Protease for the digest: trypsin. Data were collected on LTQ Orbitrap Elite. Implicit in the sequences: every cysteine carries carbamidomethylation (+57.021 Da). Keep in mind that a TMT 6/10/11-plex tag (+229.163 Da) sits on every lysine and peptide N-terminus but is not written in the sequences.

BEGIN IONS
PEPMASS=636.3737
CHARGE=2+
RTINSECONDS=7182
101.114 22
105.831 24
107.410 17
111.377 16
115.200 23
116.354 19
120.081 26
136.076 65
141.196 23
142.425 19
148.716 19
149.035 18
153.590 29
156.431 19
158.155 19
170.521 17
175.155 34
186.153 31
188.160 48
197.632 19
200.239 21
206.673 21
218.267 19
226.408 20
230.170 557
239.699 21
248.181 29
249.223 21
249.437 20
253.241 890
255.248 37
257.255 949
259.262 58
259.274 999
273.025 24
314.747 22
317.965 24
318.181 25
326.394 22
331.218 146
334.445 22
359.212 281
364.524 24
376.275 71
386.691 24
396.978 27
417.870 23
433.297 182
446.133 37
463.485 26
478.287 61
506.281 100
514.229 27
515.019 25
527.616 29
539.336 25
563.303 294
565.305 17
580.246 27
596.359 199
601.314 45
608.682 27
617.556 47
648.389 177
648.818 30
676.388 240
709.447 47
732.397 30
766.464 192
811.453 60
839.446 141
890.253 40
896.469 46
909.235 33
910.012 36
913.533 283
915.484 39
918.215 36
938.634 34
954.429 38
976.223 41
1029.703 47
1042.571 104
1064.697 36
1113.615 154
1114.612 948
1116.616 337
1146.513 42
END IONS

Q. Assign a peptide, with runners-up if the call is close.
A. EFGLYGK [almost certain, 99%]

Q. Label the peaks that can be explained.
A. y(1) at 376.275, y(2) at 433.297, y(3) at 596.359, y(4) at 709.447, y(5) at 766.464, y(6) at 913.533, b(1) at 359.212, b(2) at 506.281, b(3) at 563.303, b(4) at 676.388, b(5) at 839.446, b(6) at 896.469, a(1) at 331.218, a(2) at 478.287, a(4) at 648.389, a(5) at 811.453, int(FGL) at 318.181, imm. F at 120.081, imm. Y at 136.076, cleaved tag at 230.170

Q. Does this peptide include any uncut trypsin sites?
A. Zero.

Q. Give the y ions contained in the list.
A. y1, y2, y3, y4, y5 and y6.